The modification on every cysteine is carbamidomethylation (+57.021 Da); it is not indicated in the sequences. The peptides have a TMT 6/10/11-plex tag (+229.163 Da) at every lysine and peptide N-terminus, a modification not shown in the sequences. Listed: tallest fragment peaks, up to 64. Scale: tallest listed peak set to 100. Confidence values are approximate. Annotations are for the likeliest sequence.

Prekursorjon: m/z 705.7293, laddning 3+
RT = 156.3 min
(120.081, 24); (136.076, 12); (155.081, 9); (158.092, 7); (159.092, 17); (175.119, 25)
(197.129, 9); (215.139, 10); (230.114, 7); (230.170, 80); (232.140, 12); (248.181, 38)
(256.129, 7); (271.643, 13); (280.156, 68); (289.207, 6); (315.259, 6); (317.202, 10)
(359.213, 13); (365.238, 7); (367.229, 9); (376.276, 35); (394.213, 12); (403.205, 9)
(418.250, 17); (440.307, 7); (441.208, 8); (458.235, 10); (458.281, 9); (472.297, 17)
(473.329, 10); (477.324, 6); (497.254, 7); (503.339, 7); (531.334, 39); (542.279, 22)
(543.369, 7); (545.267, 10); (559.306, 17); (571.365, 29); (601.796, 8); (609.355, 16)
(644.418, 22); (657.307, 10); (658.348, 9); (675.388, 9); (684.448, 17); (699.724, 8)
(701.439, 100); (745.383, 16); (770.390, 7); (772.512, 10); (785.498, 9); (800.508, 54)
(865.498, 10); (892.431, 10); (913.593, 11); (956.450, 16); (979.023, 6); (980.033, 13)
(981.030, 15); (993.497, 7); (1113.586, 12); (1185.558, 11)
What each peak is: y1+ +R = 175.119, y2+ +G = 232.140, y5+ +NGR = 559.306, y5++ = 280.156, y7++ +LD = 394.213, y11++ = 601.796, b1+ +S = 317.202, b2+ +T = 418.250, b3+ +L = 531.334, b4+ +L = 644.418, b5+ +G = 701.439, b6+ +V = 800.508, b7+ +L = 913.593, y1-NH3+ = 158.092, y5-NH3+ = 542.279, y5-NH3++ = 271.643, y6-NH3+ = 657.307, y7-NH3+ = 770.390, y9-NH3+ = 956.450, y11-NH3+ = 1185.558, a1+ = 289.207, a3+ = 503.339, a6+ = 772.512, precursor-H2O+++ = 699.724, int(TL-H2O) = 197.129, int(TL) = 215.139, int(TQ) = 230.114, intact tag = 230.170
Best candidate: STLLGVLTQGELDNGRGR (confidence 0.99)
Modifications: only the fixed ones
Precursor error: +0.7 ppm
Backbone bonds with an ion: 11 of 17
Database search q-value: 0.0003
Source protein: GTP-binding protein 2 (GTPBP2, Q9BX10)
Observed mass: 2114.166 Da
Order taken from the database: T8-E11, L12-D13, N14-R16

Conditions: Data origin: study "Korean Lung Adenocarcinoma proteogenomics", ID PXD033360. The analysed material came from Homo sapiens. The sample: material: lung tissue; clinical group: never-smoker lung adenocarcinoma without EGFR or ALK alteration; extract: tryptic peptides, high-pH reversed-phase fraction, global proteome; fraction: 19. Peptides were generated by digestion with trypsin. For these measurements the instrument was Q Exactive and fragmentation was done by HCD.